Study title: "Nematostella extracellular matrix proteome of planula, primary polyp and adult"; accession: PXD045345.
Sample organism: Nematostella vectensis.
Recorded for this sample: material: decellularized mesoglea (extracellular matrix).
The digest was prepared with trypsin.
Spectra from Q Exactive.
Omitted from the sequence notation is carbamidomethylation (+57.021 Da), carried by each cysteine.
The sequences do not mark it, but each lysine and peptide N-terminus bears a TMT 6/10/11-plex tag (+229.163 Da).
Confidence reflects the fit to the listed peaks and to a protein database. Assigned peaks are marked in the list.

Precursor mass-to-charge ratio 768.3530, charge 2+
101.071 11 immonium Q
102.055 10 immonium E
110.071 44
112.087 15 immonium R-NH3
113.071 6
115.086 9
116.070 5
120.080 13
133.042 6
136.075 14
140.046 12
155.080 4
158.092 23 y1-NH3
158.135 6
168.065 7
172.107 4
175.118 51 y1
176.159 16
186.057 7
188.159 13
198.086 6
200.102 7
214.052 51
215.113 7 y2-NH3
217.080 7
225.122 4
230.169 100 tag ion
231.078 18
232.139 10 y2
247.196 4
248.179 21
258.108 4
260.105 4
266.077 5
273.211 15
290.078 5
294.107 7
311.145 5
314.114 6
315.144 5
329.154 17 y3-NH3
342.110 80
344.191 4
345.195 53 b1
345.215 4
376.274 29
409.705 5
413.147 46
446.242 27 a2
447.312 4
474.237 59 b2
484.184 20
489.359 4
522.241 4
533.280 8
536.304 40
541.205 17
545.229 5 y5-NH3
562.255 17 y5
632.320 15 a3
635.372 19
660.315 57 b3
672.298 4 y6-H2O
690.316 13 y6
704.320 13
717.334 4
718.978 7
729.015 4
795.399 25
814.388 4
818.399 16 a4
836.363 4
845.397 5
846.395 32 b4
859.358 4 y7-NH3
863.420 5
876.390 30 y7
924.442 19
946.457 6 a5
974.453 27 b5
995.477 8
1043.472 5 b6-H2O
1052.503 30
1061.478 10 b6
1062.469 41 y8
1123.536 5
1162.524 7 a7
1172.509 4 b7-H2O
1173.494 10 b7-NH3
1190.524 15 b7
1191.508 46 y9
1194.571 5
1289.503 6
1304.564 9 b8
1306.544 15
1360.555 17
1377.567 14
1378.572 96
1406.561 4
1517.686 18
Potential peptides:
- DEWWQSENGR (0.99)
Modifications: only the fixed ones | Molecular formula: C64[13C]4H95N18[15N]O22 | Calculated mass: 1534.7004 Da | Backbone bonds with an ion: 9 of 9 | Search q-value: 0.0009 | From protein: Laminin subunit beta-1 (NEMVEDRAFT_v1g187372, A7S9X8) | Residues: 95-104 | Measured neutral mass: 1534.691 Da